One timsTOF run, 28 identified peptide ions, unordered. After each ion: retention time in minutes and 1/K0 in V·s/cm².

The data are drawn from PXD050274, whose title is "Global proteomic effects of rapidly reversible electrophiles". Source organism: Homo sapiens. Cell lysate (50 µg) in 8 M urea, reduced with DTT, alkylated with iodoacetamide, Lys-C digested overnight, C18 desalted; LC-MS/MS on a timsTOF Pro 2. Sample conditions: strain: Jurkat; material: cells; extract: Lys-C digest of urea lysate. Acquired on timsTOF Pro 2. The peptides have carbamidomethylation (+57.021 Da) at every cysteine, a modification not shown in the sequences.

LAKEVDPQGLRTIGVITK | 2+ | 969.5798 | 29.0 min | 1.175
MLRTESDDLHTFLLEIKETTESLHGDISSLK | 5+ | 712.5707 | 47.5 min | 0.943
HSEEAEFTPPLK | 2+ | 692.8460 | 25.6 min | 0.981
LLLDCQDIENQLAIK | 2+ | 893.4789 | 40.9 min | 1.114
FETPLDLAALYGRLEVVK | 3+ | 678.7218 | 48.0 min | 1.007
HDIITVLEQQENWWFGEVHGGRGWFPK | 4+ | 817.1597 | 49.4 min | 0.961
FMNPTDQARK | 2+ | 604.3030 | 19.1 min | 0.925
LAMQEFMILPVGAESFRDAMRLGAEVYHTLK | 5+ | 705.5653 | 53.8 min | 0.927
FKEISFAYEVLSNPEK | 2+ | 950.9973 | 37.7 min | 1.167
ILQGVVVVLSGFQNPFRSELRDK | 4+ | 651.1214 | 45.7 min | 0.925
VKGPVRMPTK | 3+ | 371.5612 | 16.2 min | 0.729
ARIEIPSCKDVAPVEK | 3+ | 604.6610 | 25.4 min | 0.838
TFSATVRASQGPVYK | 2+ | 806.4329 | 23.3 min | 1.093
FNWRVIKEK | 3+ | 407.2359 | 25.1 min | 0.742
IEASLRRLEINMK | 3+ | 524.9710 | 28.3 min | 0.807
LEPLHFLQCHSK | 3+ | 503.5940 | 29.0 min | 0.771
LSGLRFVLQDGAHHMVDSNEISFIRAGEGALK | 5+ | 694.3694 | 38.8 min | 0.977
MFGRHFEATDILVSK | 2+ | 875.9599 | 31.0 min | 1.127
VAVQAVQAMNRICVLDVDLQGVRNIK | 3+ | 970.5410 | 40.0 min | 1.186
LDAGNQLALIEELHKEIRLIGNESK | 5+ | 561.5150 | 42.9 min | 0.870
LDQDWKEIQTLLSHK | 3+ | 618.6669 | 37.9 min | 0.875
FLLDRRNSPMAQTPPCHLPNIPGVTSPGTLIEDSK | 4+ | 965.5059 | 38.7 min | 0.981
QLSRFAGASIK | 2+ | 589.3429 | 22.3 min | 0.934
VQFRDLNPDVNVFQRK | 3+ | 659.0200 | 31.5 min | 0.950
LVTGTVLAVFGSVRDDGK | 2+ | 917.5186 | 40.3 min | 1.209
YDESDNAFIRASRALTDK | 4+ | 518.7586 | 32.4 min | 0.782
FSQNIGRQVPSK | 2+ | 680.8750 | 19.7 min | 1.010
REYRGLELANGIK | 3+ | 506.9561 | 24.6 min | 0.838